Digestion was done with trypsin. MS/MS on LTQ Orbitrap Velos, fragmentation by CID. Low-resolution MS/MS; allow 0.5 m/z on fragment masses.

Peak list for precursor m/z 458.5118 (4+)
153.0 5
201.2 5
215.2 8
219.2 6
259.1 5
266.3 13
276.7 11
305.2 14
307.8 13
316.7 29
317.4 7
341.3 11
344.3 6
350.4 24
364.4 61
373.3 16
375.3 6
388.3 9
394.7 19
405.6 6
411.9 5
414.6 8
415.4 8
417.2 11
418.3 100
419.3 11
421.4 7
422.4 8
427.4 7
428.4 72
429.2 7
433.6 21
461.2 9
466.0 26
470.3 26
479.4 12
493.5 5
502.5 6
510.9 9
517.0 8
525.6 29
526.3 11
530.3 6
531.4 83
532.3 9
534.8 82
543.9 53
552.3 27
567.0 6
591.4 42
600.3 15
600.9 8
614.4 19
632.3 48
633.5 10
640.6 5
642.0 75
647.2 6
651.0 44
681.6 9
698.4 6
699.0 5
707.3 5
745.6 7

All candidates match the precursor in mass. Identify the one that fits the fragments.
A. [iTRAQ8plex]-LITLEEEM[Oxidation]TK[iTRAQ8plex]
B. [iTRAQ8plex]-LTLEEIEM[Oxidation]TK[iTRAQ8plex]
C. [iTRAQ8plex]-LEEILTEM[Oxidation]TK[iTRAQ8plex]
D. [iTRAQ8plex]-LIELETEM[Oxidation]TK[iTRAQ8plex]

A, sequence [iTRAQ8plex]-LITLEEEM[Oxidation]TK[iTRAQ8plex]. How many b and y ions does each candidate match? 14 for A, 9 for B, 7 for C and 10 for D.

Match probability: 0.99
Ion assignments: 418.3 b1, 531.4 b2, 543.9 y6 2+, 632.3 b3, 651.0 y8 2+, 552.3 y2, 350.4 y3 2+, 614.4 b3-H2O, 600.3 y7 2+, 479.4 y5 2+, 419.3 b1 13C, 276.7 y2 2+, 633.5 b3 13C, 532.3 b2 13C, 745.6 b4, 567.0 b7 2+, 502.5 b6 2+, 707.3 y9 2+